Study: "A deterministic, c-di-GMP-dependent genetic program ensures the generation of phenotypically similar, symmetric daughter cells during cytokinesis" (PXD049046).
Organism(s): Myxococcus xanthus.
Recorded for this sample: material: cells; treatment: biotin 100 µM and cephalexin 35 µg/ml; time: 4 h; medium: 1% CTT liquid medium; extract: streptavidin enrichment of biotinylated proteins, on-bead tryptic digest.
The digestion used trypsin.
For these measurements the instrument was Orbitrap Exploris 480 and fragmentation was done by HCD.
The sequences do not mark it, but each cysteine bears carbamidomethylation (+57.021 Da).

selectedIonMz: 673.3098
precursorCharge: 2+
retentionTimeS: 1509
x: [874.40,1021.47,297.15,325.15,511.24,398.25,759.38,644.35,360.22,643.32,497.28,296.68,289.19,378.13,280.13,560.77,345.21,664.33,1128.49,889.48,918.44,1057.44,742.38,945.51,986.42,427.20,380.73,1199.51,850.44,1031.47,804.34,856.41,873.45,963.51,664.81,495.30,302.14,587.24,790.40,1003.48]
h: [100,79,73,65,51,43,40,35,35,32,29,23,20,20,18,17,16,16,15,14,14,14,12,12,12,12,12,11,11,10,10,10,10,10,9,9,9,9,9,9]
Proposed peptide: (pyro)-QNVFDDFHAAAK
Certainty: 99%
Modifications: cyclisation to pyroglutamate on the N-terminus
Molecular formula: C61H84N16O19
Bonds covered: 10 of 11
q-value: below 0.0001
Protein's organism: Myxococcus xanthus
Fragment ions:
874.40 y8
1021.47 y9
297.15 a3
325.15 b3
511.24 y9^2+
759.38 y7
644.35 y6
360.22 y4
497.28 y5
289.19 y3
378.13 int(FDD)
560.77 y10^2+
1128.49 b10
1057.44 b9
1199.51 b11
856.41 y8-H2O
587.24 b5
1003.48 y9-H2O